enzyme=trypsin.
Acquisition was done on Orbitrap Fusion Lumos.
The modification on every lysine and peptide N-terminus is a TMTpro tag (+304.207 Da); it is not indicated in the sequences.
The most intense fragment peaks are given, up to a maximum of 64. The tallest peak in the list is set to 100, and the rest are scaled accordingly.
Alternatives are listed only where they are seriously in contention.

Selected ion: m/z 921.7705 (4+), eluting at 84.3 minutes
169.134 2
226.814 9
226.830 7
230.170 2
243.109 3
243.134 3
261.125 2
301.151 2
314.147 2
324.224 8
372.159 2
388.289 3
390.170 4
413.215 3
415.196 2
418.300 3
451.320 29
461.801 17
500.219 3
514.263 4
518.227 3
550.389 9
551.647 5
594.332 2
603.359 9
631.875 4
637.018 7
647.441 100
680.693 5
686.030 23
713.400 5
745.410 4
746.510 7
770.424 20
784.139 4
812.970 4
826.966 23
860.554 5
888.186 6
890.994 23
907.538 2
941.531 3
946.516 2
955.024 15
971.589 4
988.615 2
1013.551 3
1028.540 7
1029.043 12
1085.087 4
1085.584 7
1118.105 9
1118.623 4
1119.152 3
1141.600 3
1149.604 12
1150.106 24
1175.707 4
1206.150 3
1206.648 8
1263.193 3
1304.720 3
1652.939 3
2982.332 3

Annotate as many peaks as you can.
451.32 → y1 +K
550.39 → y2 +V
647.44 → y3 +P
324.22 → y3^2
746.51 → y4 +V
860.55 → y5 +N
988.62 → y6 +Q
461.80 → b3^2 +GQK
603.36 → b6^2 +PGE
631.88 → b7^2 +G
713.40 → b8^2 +Y
770.42 → b9^2 +N
1652.94 → b10 +I
826.97 → b10^2
890.99 → b11^2 +Q
955.02 → b12^2 +Q
1028.54 → b13^2 +M[+15.9949]
1085.09 → b14^2 +L
1149.60 → b15^2 +E
1206.15 → b16^2 +I
971.59 → y6-NH3
946.52 → b12-NH3^2
243.11 → int. QN
243.13 → int. LE
261.13 → int. M[+15.9949]L
301.15 → int. TAQ
314.15 → int. AQN
372.16 → int. M[+15.9949]LE-H2O
390.17 → int. M[+15.9949]LE
413.22 → int. AQNV
415.20 → int. TAQN
518.23 → int. QM[+15.9949]LE
1029.04 → b13^2 iso1
1085.58 → b14^2 iso1
1150.11 → b15^2 iso1
1206.65 → b16^2 iso1

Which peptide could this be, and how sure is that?
- GQKPGEGYNIQQM[+15.9949]LEILTAQNVPVK (99%)